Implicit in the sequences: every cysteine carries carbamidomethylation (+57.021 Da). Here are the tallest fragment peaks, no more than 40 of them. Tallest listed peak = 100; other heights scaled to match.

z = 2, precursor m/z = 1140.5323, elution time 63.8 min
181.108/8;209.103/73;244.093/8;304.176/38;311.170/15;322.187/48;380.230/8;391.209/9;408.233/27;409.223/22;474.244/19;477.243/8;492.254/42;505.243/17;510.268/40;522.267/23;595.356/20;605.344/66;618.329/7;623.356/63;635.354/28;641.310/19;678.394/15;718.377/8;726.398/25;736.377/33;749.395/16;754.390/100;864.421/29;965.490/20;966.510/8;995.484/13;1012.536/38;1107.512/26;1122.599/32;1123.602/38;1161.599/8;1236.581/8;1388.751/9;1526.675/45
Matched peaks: y16 at 1526.675 | b2 +HA at 209.103 | b3 +I at 322.187 | b4 +S at 409.223 | b5 +T at 510.268 | b6 +I at 623.356 | b7 +M at 754.390 | b10 +PGG at 965.490 | b12 +PV at 1161.599 | b14 +NL at 1388.751 | b3-H2O at 304.176 | b4-H2O at 391.209 | b5-H2O at 492.254 | b6-H2O at 605.344 | b7-H2O at 736.377 | b17-H2O(2+) at 864.421 | a2 at 181.108 | a6 at 595.356 | a7 at 726.398 | int. DQ at 244.093 | int. PVN at 311.170 | int. PGGPVN at 522.267
Candidates, best first:
* HAISTIMPGGPVNLNDQDGEGTG [highly likely]
Mass error: +0.5 ppm; Cleavages seen: 9 of 22; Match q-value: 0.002; Precursor neutral mass: 2279.050 Da; Order not shown by the fragments: H1-A2, P8-G10, P11-V12, N13-L14, N15-G23

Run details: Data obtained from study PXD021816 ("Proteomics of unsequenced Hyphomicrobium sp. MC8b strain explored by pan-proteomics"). Taxon: Hyphomicrobium sp. MC8b. The digestion used trypsin. MS/MS acquired on Q Exactive HF.